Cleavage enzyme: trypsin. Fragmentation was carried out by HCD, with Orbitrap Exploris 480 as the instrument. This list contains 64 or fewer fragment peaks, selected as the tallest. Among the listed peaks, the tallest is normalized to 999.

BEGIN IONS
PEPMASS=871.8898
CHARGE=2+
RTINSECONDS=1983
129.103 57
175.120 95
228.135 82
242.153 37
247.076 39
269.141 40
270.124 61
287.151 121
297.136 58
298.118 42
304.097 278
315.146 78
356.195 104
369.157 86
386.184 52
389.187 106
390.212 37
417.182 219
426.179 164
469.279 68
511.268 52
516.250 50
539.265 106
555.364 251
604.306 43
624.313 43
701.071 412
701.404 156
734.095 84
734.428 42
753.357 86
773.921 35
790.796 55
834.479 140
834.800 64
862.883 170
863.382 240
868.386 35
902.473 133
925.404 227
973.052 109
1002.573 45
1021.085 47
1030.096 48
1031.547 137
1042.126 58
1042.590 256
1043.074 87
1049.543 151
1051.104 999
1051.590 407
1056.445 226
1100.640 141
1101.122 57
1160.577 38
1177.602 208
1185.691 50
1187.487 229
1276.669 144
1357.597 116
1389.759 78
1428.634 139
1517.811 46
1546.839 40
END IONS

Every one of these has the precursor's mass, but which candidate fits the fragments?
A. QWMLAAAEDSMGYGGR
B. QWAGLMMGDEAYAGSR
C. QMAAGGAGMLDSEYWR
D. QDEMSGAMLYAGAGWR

Answer B: QWAGLMMGDEAYAGSR. Matched b and y ions by option: 3 for A, 12 for B, 1 for C and 1 for D.

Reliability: confident, 99%
Fragment ions: 175.120 = y1 | 242.153 = internal AGL | 287.151 = a2 | 297.136 = b2-18 | 298.118 = b2-17 | 315.146 = b2 | 369.157 = b3-17 | 386.184 = b3 | 390.212 = y4 | 426.179 = b4-17 | 539.265 = b5-17 | 624.313 = y6 | 753.357 = y7 | 862.883 = parent-18^2+ | 863.382 = parent-17^2+ | 868.386 = y8 | 925.404 = y9 | 1056.445 = y10 | 1187.487 = y11 | 1357.597 = y13 | 1428.634 = y14
Likely co-fragmented peptide: DMGLVPGAEVEVVGRAPLRDPVALR (3+), giving 247.076 = b2 | 304.097 = b3 | 417.182 = b4 | 516.250 = b5 | 555.364 = y5